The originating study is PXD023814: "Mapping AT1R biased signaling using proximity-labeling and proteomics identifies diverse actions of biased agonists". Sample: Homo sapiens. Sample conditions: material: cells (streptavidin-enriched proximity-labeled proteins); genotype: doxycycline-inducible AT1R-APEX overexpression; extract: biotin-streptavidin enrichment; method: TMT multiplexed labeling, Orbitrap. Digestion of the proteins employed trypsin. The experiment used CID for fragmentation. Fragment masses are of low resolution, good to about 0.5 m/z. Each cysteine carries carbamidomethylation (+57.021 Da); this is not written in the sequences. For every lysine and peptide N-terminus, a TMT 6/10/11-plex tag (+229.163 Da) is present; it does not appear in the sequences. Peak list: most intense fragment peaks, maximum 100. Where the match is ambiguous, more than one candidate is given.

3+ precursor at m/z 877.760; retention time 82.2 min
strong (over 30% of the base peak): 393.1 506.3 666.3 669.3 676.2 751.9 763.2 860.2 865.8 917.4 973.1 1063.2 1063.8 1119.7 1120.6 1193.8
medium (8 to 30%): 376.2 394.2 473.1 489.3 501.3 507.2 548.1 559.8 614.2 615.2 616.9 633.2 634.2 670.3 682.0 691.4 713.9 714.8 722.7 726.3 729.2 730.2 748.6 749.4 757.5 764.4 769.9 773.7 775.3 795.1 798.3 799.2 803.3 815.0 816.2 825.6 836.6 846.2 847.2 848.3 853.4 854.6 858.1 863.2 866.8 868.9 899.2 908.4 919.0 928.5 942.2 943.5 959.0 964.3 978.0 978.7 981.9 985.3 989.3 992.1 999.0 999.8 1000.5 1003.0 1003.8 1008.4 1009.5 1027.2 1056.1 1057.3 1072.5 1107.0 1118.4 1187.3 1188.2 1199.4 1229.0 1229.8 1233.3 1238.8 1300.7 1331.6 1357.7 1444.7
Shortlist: {"DECEILENVLCQTEYIFAR": "firm"}
Molecular formula: C111[13C]4H180N27[15N]O38S2
Monoisotopic mass: 2630.2559 Da
Intensity explained: 42%
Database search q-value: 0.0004
Protein: Inactive tyrosine-protein kinase transmembrane receptor ROR1 (ROR1, Q01973)
Protein's organism: Homo sapiens
Observed mass: 2630.258 Da
Order taken from the database: D1-C3, N8-V9, C11-Q12
Fragment matches: y3 393.1; y4 506.3; y5 669.3; y6 798.3; y7 899.2; y12++ 757.5; b3 634.2; b4 763.2; b6 989.3; b7 1118.4; b9 1331.6; b9++ 666.3; b10 1444.7; b10++ 722.7; b13++ 917.4; b14++ 981.9; b15++ 1063.8; b16++ 1119.7; b17++ 1193.8; b18++ 1229.0; b14-H2O++ 973.1; a5 848.3; y3 M+1 394.2; y4 M+1 507.2; y5 M+1 670.3; b4 M+1 764.4; y6 M+1 799.2